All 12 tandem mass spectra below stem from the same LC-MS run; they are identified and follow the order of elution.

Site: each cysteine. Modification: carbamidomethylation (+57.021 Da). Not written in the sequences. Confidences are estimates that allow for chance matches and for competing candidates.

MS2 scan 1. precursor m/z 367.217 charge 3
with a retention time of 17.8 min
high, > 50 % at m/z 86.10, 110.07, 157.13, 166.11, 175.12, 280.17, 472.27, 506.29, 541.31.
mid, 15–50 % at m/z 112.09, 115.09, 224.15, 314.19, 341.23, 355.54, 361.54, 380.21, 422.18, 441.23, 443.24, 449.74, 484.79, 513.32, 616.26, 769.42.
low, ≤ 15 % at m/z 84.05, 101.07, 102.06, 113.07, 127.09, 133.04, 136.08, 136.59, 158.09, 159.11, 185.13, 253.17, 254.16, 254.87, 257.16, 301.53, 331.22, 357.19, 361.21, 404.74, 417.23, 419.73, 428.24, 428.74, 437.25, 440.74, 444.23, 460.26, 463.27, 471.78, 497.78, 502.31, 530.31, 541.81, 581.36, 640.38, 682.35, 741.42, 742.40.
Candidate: ALRAEVERR
Confidence in the match: confident, 99%
What each peak is: 175.12 y1, 331.22 y2, 166.11 y2²⁺, 460.26 y3, 280.17 y4²⁺, 380.21 y6²⁺, 185.13 b2, 341.23 b3, 541.31 b5, 640.38 b6, 769.42 b7, 463.27 b8²⁺, 158.09 y1-NH3, 314.19 y2-NH3, 443.24 y3-NH3, 449.74 y7-NH3²⁺, 506.29 y8-NH3²⁺, 157.13 a2, 513.32 a5, 361.21 precursor-H2O³⁺, 361.54 precursor-NH3³⁺, 357.19 int(RAE), 84.05 Imm-E-H2O, 86.10 Imm-L/I, 102.06 Imm-E, 112.09 Imm-R-NH3

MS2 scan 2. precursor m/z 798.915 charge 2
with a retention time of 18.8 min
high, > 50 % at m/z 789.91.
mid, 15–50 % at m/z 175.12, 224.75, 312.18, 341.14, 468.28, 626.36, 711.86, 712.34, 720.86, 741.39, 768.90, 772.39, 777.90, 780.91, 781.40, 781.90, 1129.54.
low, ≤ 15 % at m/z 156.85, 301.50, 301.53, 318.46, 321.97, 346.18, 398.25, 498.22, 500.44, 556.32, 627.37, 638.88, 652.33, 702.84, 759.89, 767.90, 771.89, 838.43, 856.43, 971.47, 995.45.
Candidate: LAGRLDDTTADRHR
Confidence in the match: probable, 90%
What each peak is: 175.12 y1, 312.18 y2, 468.28 y3, 856.43 y7, 971.47 y8, 398.25 b4, 626.36 b6, 741.39 b7, 1129.54 b11, 711.86 b13²⁺, 838.43 y7-H2O, 702.84 b13-H2O²⁺, 789.91 precursor-H2O²⁺

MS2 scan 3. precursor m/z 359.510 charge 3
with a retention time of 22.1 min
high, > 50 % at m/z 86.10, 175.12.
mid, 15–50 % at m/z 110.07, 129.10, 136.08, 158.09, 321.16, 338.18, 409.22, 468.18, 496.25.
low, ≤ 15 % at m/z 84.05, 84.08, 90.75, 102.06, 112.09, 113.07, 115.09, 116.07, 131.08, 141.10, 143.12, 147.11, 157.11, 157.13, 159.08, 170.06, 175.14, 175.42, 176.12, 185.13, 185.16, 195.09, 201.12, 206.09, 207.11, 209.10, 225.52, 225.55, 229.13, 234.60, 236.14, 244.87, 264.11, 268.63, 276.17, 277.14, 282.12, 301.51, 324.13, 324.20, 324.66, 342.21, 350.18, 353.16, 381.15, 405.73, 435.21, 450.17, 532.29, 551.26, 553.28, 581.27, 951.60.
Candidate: SGHADLSAYR
Confidence in the match: confident, 99%
What each peak is: 175.12 y1, 338.18 y2, 409.22 y3, 496.25 y4, 282.12 b3, 353.16 b4, 468.18 b5, 234.60 b5²⁺, 581.27 b6, 157.11 y1-H2O, 158.09 y1-NH3, 321.16 y2-NH3, 264.11 b3-H2O, 450.17 b5-H2O, 131.08 int(SA-CO), 159.08 int(SA), 195.09 int(GH), 201.12 int(LS), 209.10 int(HA), 324.13 int(HAD), 381.15 int(GHAD), 86.10 Imm-L/I, 110.07 Imm-H, 112.09 Imm-R-NH3, 136.08 Imm-Y, 176.12 y1 iso1

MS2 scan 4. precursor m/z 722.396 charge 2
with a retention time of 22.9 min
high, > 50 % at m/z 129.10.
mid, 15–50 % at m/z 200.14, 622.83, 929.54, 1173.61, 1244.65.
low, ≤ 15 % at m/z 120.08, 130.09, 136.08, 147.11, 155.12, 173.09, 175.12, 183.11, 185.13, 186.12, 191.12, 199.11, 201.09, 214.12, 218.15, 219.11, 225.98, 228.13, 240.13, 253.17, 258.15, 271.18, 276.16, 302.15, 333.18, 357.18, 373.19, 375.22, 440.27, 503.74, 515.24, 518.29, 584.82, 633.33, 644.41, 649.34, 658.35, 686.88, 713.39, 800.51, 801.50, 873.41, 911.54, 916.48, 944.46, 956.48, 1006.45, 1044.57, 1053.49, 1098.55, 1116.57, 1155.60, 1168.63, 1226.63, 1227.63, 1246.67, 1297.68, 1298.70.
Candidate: AKAEDEGVRIVEK
Confidence in the match: confident, 99%
What each peak is: 147.11 y1, 276.16 y2, 375.22 y3, 644.41 y5, 800.51 y7, 929.54 y8, 1044.57 y9, 1173.61 y10, 1244.65 y11, 622.83 y11²⁺, 686.88 y12²⁺, 200.14 b2, 271.18 b3, 515.24 b5, 956.48 b9, 1168.63 b11, 584.82 b11²⁺, 1297.68 b12, 649.34 b12²⁺, 129.10 y1-H2O, 130.09 y1-NH3, 258.15 y2-H2O, 911.54 y8-H2O, 1155.60 y10-H2O, 1226.63 y11-H2O, 1227.63 y11-NH3, 183.11 b2-NH3, 253.17 b3-H2O, 713.39 precursor-H2O²⁺, 173.09 int(AE-CO), 201.09 int(AE)

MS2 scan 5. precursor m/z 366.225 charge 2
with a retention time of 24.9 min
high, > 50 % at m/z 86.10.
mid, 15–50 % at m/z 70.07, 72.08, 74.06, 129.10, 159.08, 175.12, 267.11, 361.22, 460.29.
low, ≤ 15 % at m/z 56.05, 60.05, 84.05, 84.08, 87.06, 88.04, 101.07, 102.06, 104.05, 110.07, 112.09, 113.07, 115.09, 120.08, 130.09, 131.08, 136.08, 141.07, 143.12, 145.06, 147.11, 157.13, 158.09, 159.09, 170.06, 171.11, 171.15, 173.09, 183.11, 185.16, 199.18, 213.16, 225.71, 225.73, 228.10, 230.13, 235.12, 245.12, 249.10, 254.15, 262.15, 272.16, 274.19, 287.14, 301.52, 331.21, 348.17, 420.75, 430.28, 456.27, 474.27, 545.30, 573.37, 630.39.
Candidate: TGLVVSR
Confidence in the match: confident, 99%
What each peak is: 175.12 y1, 262.15 y2, 361.22 y3, 460.29 y4, 573.37 y5, 630.39 y6, 159.08 b2, 272.16 b3, 158.09 y1-NH3, 245.12 y2-NH3, 141.07 b2-H2O, 254.15 b3-H2O, 74.06 a1, 131.08 a2, 143.12 int(GL-CO), 171.11 int(GL), 185.16 int(LV-CO), 213.16 int(LV), 60.05 Imm-S, 72.08 Imm-V, 86.10 Imm-L/I, 112.09 Imm-R-NH3

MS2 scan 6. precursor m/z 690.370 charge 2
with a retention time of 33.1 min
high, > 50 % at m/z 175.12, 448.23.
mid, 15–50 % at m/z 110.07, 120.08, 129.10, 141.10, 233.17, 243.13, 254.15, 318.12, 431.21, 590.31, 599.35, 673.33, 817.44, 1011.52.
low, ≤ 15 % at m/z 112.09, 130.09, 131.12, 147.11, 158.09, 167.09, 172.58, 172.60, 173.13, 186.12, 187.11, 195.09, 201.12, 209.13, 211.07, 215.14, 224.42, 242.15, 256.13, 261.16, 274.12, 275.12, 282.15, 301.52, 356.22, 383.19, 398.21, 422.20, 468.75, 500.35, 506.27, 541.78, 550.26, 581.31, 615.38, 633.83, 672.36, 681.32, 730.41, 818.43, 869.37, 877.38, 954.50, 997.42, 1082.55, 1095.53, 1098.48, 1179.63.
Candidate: LSPAGHSDDVLLR
Confidence in the match: confident, 99%
What each peak is: 175.12 y1, 500.35 y4, 615.38 y5, 730.41 y6, 817.44 y7, 954.50 y8, 1011.52 y9, 506.27 y9²⁺, 1082.55 y10, 541.78 y10²⁺, 1179.63 y11, 590.31 y11²⁺, 633.83 y12²⁺, 201.12 b2, 282.15 b6²⁺, 158.09 y1-NH3, 468.75 y8-H2O²⁺, 581.31 y11-H2O²⁺, 173.13 a2, 256.13 int(SPA), 110.07 Imm-H, 112.09 Imm-R-NH3

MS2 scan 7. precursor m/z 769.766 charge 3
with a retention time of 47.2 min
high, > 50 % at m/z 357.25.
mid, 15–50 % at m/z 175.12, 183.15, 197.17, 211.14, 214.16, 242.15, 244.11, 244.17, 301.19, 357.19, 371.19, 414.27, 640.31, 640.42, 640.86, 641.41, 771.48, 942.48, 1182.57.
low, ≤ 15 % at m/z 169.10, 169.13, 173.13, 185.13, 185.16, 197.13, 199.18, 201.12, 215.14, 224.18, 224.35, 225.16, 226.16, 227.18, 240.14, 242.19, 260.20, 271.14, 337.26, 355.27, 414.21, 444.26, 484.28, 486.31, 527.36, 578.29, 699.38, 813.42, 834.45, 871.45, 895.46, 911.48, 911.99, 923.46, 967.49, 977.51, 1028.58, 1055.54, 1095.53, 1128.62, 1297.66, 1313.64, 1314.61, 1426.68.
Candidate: KLIMSGAVLDPERAADPSVPLK
Confidence in the match: probable, 90%
What each peak is: 260.20 y2, 357.25 y3, 242.19 b2, 355.27 b3, 486.31 b4, 1028.58 b10, 834.45 b16²⁺, 224.18 b2-H2O, 225.16 b2-NH3, 337.26 b3-H2O, 169.13 b3-H2O²⁺, 640.31 int(PERAAD)

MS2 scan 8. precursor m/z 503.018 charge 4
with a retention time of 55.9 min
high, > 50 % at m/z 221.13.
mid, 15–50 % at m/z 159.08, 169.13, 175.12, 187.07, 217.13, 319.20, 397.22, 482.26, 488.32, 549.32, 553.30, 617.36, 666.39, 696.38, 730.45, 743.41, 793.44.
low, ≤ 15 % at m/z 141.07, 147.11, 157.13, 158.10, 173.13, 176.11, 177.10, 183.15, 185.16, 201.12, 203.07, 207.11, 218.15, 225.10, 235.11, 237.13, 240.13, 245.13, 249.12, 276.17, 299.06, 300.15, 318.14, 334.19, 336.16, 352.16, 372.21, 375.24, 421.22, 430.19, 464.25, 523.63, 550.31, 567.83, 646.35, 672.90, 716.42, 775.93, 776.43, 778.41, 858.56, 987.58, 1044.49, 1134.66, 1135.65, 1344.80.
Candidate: DALDSIGKEDVSILAYTAK
Confidence in the match: confident, 99%
What each peak is: 147.11 y1, 218.15 y2, 319.20 y3, 482.26 y4, 553.30 y5, 666.39 y6, 187.07 b2, 300.15 b3, 1044.49 b10, 201.12 y2-NH3, 464.25 y4-H2O, 159.08 a2, 318.14 int(AYT-H2O), 336.16 int(AYT), 430.19 int(GKED)

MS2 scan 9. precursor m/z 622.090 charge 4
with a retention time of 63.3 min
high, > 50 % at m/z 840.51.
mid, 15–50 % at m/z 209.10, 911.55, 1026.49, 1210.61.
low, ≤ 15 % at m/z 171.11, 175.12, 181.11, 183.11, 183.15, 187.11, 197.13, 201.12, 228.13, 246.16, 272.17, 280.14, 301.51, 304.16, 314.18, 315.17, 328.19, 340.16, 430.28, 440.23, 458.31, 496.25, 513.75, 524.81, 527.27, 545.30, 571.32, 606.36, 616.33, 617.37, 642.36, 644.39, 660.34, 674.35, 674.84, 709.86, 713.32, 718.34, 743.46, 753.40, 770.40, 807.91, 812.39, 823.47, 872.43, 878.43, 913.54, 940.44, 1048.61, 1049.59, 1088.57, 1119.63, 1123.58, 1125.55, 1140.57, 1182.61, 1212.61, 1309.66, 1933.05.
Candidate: GAVSARPGEDVVDLAHAPVWGLLR
Confidence in the match: probable, 90%
What each peak is: 175.12 y1, 458.31 y4, 644.39 y5, 743.46 y6, 840.51 y7, 911.55 y8, 1048.61 y9, 524.81 y9²⁺, 1119.63 y10, 616.33 y17³⁺, 753.40 y21³⁺, 228.13 b3, 940.44 b10, 314.18 y5-NH3²⁺, 674.84 b14-H2O²⁺, 171.11 int(AV), 181.11 int(AH-CO), 187.11 int(VS), 197.13 int(PV), 209.10 int(AH), 280.14 int(AHA), 440.23 int(PVWG)
Probably mixed in: GVGPGGQGVYLDFADALAR (3+), giving 246.16 y2, 430.28 y4, 545.30 y5, 872.43 b10, 878.43 y8

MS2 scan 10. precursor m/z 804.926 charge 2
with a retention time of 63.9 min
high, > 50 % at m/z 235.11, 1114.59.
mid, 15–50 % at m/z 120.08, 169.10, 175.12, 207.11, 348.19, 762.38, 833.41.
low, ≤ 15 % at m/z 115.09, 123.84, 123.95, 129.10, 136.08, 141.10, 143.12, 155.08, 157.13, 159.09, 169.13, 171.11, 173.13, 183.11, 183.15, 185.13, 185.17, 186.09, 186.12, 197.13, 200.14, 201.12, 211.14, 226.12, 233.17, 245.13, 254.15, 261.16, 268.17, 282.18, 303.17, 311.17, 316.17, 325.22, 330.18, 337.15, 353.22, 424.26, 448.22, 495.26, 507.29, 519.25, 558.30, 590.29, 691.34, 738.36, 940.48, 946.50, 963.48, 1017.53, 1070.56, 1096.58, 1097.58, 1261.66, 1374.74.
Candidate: SFLFPALAATAAGTDR
Confidence in the match: confident, 99%
What each peak is: 175.12 y1, 448.22 y4, 519.25 y5, 590.29 y6, 691.34 y7, 762.38 y8, 833.41 y9, 946.50 y10, 1017.53 y11, 1114.59 y12, 1261.66 y13, 1374.74 y14, 235.11 b2, 348.19 b3, 495.26 b4, 1096.58 y12-H2O, 330.18 b3-H2O, 207.11 a2, 141.10 int(PA-CO), 157.13 int(AL-CO), 169.10 int(PA), 185.13 int(AL), 233.17 int(FL-CO), 245.13 int(FP), 261.16 int(FL), 282.18 int(PAL), 316.17 int(FPA), 353.22 int(PALA), 424.26 int(PALAA), 120.08 Imm-F

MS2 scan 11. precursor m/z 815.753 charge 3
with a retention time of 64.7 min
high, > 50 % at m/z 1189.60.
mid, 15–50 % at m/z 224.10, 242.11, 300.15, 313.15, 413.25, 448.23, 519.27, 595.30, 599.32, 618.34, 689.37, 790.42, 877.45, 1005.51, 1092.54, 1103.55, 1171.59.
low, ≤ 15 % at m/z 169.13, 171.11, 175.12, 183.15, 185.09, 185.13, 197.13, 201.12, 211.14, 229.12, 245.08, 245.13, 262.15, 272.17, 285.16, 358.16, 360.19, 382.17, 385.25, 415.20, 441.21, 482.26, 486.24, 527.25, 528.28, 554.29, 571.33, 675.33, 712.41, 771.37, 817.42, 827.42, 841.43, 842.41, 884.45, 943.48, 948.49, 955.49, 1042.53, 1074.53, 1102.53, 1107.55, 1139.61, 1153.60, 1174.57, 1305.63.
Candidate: LADLWLDGATSLPSGASTAVAWSR
Confidence in the match: confident, 99%
What each peak is: 175.12 y1, 262.15 y2, 448.23 y3, 519.27 y4, 618.34 y5, 689.37 y6, 790.42 y7, 877.45 y8, 948.49 y9, 1005.51 y10, 1092.54 y11, 1189.60 y12, 595.30 y12²⁺, 185.13 b2, 300.15 b3, 599.32 b5, 712.41 b6, 884.45 b8, 955.49 b9, 245.13 y2-NH3, 1074.53 y11-H2O, 1171.59 y12-H2O, 571.33 a5, 171.11 int(AV), 183.15 int(LP-CO), 185.09 int(PS), 201.12 int(SL), 211.14 int(LP), 224.10 int(PSG-H2O), 229.12 int(DL), 242.11 int(PSG), 313.15 int(PSGA), 415.20 int(DLW), 486.24 int(ADLW)

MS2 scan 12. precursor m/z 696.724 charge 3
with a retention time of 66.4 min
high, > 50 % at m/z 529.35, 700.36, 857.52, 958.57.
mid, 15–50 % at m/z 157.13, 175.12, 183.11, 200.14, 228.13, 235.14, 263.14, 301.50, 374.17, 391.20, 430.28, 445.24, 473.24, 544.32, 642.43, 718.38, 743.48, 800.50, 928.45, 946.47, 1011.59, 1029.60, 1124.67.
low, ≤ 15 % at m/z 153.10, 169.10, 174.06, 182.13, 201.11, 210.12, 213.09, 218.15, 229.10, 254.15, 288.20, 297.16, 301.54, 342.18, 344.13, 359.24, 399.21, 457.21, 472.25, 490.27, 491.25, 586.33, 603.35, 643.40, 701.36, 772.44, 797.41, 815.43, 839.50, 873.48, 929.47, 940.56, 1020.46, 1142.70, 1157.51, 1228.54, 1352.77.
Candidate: QVYVLDPMLATGGTLVAAIR
Confidence in the match: confident, 99%
What each peak is: 175.12 y1, 288.20 y2, 359.24 y3, 430.28 y4, 529.35 y5, 642.43 y6, 743.48 y7, 800.50 y8, 857.52 y9, 958.57 y10, 1029.60 y11, 1142.70 y12, 228.13 b2, 391.20 b3, 490.27 b4, 603.35 b5, 718.38 b6, 815.43 b7, 946.47 b8, 940.56 y10-H2O, 1011.59 y11-H2O, 1124.67 y12-H2O, 1352.77 y14-H2O, 210.12 b2-H2O, 374.17 b3-NH3, 472.25 b4-H2O, 473.24 b4-NH3, 586.33 b5-NH3, 700.36 b6-H2O, 701.36 b6-NH3, 928.45 b8-H2O, 200.14 a2, 201.11 int(PM-CO), 213.09 int(DP), 229.10 int(PM), 235.14 int(VY-CO), 263.14 int(VY), 344.13 int(DPM), 457.21 int(LDPM), 491.25 int(YVLD)

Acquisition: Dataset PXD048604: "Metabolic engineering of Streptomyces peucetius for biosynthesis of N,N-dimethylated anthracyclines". The specimen is from Streptomyces peucetius subsp. caesius. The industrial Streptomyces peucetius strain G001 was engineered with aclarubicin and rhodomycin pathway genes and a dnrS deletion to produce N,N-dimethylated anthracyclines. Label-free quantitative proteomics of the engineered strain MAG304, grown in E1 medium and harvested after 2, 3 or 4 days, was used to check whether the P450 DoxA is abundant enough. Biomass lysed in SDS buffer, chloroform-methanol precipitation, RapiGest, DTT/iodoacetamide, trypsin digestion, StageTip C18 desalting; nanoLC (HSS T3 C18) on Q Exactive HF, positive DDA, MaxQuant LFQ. Digestion protease: trypsin. Fragmentation was carried out by HCD, with Q Exactive HF as the instrument.